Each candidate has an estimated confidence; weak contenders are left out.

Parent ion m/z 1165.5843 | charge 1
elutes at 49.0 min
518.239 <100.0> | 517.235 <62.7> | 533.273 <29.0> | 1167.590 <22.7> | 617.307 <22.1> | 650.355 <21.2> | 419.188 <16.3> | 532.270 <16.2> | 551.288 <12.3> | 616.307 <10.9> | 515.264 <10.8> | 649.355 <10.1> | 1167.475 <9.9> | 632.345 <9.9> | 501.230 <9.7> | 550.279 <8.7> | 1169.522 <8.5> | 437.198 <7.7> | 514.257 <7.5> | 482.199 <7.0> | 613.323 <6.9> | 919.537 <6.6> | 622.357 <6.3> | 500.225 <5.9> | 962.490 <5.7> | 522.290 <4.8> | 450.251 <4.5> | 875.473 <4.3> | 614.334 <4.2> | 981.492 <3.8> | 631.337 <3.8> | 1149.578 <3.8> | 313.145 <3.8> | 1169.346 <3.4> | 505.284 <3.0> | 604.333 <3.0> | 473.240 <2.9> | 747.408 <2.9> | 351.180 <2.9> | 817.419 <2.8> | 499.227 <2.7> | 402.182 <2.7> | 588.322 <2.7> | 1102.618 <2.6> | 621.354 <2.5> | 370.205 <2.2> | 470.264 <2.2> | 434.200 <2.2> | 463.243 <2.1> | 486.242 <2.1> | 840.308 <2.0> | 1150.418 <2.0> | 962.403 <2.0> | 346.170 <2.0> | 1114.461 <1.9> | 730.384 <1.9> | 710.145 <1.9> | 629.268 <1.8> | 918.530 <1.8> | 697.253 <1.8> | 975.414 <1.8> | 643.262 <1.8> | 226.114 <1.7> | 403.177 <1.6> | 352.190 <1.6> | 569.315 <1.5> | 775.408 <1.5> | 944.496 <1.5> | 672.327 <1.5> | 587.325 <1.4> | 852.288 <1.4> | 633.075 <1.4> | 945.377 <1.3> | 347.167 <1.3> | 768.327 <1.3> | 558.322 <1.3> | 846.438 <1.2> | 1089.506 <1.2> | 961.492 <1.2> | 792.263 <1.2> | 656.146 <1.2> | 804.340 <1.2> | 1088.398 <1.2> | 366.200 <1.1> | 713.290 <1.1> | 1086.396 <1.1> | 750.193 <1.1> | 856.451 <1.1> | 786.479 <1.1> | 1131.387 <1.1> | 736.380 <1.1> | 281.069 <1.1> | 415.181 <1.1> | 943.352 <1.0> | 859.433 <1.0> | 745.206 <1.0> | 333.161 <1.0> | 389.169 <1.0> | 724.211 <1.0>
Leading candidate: SVYSIVPQSW
Est. probability: 0.90
Bonds covered: 4 of 9
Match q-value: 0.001
Taxon: Homo sapiens
Neutral mass: 1164.577 Da
Residues the ladder does not order: S1-S4, P7-S9
Annotated peaks: 313.145: internal-PQS | 437.198: b4 | 499.227: y4-H2O | 517.235: y4 | 522.290: a5 | 532.270: b5-H2O | 550.279: b5 | 616.307: y5 | 621.354: a6 | 631.337: b6-H2O | 649.355: b6 | 856.451: b8-H2O | 961.492: b9

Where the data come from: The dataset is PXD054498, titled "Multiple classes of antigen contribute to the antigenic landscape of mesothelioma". Material from Homo sapiens was analysed. The sample: material: pleural effusion cells; clinical group: epithelioid malignant pleural mesothelioma; extract: HLA class I peptides (W6/32 immunoprecipitation). Prep note: protease digestion skipped. MS/MS acquired on Bruker Daltonics timsTOF series.